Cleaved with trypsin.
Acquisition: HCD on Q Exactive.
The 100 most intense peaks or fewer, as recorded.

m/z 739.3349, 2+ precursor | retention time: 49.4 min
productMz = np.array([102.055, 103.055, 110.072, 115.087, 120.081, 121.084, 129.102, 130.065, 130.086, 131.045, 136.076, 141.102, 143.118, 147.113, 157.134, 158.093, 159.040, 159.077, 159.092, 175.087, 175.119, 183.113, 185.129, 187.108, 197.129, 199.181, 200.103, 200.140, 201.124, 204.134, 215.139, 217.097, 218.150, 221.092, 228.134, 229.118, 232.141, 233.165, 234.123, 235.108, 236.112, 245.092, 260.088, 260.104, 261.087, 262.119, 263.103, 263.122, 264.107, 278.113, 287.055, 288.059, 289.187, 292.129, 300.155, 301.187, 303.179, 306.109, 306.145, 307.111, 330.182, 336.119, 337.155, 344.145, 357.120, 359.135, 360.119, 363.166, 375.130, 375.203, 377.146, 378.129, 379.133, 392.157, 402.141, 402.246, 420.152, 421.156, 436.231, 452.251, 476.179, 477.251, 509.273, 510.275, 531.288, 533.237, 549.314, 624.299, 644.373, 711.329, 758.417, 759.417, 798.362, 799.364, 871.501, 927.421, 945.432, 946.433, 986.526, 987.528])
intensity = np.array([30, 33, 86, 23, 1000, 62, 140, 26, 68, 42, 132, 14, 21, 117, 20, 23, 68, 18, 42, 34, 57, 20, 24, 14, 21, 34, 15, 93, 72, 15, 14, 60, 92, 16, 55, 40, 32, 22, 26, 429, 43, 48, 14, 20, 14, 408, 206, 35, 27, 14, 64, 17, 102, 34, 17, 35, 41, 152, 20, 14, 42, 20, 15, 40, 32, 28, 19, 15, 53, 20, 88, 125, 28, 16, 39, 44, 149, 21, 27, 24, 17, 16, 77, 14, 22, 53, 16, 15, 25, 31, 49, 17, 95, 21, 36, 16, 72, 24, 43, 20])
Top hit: [Carbamyl]-DFNLFSSDGYAAK
Conf.: fairly high, 85%
Other possibilities: another sequence or form - very low, 15%
Intensity explained: 67% | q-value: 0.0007 | Precursor neutral mass: 1476.655 Da | Residues the ladder does not order: none
Assignments:
147.113 y1
218.150 y2
289.187 y3
452.251 y4
509.273 y5
624.299 y6
711.329 y7
798.362 y8
945.432 y9
159.040 b1
306.109 b2
420.152 b3
533.237 b4
129.102 y1-H2O
130.086 y1-NH3
200.140 y2-H2O
201.124 y2-NH3
927.421 y9-H2O
402.141 b3-H2O
131.045 a1
278.113 a2
392.157 a3
217.097 FS-H2O internal
221.092 GY internal
228.134 NL internal
234.123 FN-CO internal
235.108 FS internal
260.088 SDG internal
262.119 FN internal
292.129 GYA internal
306.145 YAA internal
336.119 DGY internal
363.166 GYAA internal
375.203 FNL internal
120.081 F immonium
136.076 Y immonium
121.084 F immonium isotope
236.112 FS internal isotope
263.122 FN internal isotope
307.111 b2 isotope
421.156 b3 isotope
510.275 y5 isotope
799.364 y8 isotope
946.433 y9 isotope